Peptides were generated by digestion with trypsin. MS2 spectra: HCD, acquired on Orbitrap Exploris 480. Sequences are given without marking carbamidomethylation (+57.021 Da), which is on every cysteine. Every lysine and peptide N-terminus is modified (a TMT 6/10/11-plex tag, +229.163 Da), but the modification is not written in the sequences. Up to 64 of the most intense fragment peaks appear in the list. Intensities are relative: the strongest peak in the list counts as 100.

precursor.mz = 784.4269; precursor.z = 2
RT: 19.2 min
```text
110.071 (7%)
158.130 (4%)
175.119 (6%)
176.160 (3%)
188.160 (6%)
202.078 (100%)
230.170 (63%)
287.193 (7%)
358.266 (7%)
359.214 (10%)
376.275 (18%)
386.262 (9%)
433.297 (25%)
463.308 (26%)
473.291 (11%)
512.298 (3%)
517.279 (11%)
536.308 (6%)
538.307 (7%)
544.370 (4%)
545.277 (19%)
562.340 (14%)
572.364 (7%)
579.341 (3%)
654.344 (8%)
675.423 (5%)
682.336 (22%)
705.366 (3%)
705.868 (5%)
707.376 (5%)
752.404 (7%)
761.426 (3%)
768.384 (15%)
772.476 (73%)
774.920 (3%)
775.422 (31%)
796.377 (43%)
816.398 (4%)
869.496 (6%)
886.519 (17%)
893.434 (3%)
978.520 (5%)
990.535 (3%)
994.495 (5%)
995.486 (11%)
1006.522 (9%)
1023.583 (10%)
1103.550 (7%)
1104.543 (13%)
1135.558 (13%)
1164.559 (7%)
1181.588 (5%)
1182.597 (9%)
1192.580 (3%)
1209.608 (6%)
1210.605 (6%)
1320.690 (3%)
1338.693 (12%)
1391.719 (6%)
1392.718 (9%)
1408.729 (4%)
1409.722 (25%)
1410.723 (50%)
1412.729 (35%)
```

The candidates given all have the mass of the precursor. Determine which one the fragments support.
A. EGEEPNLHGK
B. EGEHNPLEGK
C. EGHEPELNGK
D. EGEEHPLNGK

Result: B, EGEHNPLEGK. Matched b and y ions per candidate: 8 for A, 16 for B, 7 for C and 8 for D.

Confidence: 99%
Fragment matches: [(772.476, "y5"), (230.170, "whole tag"), (796.377, "b5"), (775.422, "precursor-H2O²⁺"), (433.297, "y2"), (682.336, "b4"), (545.277, "b3"), (376.275, "y1"), (886.519, "y6"), (768.384, "a5"), (562.340, "y3"), (1135.558, "b8"), (517.279, "a3"), (359.214, "b1"), (1023.583, "y7"), (1006.522, "b7"), (654.344, "a4"), (358.266, "y1-H2O"), (110.071, "imm H"), (869.496, "y6-NH3"), (978.520, "a7"), (675.423, "y4"), (893.434, "b6"), (1192.580, "b9"), (512.298, "y7²⁺")]